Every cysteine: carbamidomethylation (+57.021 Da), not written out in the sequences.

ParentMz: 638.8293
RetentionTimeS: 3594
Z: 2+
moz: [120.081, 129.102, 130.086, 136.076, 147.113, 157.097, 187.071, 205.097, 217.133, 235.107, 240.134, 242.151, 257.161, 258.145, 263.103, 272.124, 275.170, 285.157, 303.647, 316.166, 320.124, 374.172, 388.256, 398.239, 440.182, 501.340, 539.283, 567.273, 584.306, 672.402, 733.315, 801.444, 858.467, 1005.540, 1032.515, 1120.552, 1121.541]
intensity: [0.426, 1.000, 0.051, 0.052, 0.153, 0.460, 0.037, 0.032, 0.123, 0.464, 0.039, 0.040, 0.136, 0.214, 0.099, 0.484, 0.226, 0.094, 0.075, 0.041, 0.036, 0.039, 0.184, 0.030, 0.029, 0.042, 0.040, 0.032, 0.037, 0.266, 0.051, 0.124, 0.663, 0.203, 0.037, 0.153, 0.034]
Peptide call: GVDFGEGNLIQK
Estimated probability: 99%
Other contenders: n/a
Backbone bonds with an ion: 9 of 11 | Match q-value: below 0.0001 | From protein: Energy-coupling factor transporter transmembrane protein EcfT (ecfT, A0AAX1K1B1) | Protein positions: 185-196 | Species: Streptococcus mutans | Measured neutral mass: 1275.644 Da
Peak annotations: 120.081 [immonium F], 129.102 [a2], 130.086 [y1-NH3], 147.113 [y1], 157.097 [b2], 187.071 [internal GE], 205.097 [internal FG], 235.107 [internal DF-CO], 242.151 [internal IQ], 257.161 [y2-H2O], 258.145 [y2-NH3], 263.103 [internal DF], 272.124 [b3], 275.170 [y2], 285.157 [internal GNL], 320.124 [internal DFG], 388.256 [y3], 398.239 [internal GNLI], 501.340 [y4], 672.402 [y6], 801.444 [y7], 858.467 [y8], 1005.540 [y9], 1120.552 [y10]

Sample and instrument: Sample origin: Streptococcus mutans serotype C. Sample conditions: material: cytoplasmic membrane; medium: Terleckyj defined medium; genotype: sfp deletion. For digestion, trypsin was used. Recorded on Q Exactive HF.